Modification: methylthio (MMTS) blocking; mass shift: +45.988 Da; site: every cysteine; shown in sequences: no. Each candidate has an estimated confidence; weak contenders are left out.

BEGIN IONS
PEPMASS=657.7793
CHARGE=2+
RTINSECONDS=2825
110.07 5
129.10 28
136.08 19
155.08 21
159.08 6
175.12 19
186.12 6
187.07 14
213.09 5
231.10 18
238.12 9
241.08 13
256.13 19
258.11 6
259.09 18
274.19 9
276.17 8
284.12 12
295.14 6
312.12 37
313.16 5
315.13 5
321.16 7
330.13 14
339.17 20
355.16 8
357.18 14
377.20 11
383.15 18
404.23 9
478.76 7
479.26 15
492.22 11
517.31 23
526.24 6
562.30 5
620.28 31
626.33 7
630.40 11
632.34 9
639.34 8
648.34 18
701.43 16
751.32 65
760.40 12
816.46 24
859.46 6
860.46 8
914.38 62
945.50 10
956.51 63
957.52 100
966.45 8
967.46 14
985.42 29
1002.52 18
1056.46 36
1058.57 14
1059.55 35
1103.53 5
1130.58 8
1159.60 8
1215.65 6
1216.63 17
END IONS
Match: EEAAYMQDMAR
Probability correct: 0.99
Modifications: none | Chemical formula: C53H83N15O20S2 | Intensity explained: 36% | Bonds covered: 8 of 10 | Protein match: AarF domain containing kinase 5 (Adck5, G3V9I7) | Position in protein: 517-527 | Neutral mass: 1313.544 Da
Fragment assignments:
175.12  y1
377.20  y3
492.22  y4
620.28  y5
751.32  y6
914.38  y7
985.42  y8
1056.46  y9
259.09  b2
330.13  b3
241.08  b2-H2O
312.12  b3-H2O
383.15  b4-H2O
231.10  a2
136.08  imm(Y)

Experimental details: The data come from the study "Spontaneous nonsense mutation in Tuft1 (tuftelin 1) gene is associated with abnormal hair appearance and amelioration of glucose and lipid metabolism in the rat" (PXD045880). In terms of species, the sample is from Rattus norvegicus. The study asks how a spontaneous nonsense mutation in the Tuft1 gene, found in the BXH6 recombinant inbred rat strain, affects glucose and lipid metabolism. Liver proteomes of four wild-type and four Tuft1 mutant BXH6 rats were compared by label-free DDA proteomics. The sample: strain: BXH6 recombinant inbred; material: liver; genotype: wild type. Proteins were proteolysed with trypsin. Acquired on Orbitrap Exploris 480 with HCD.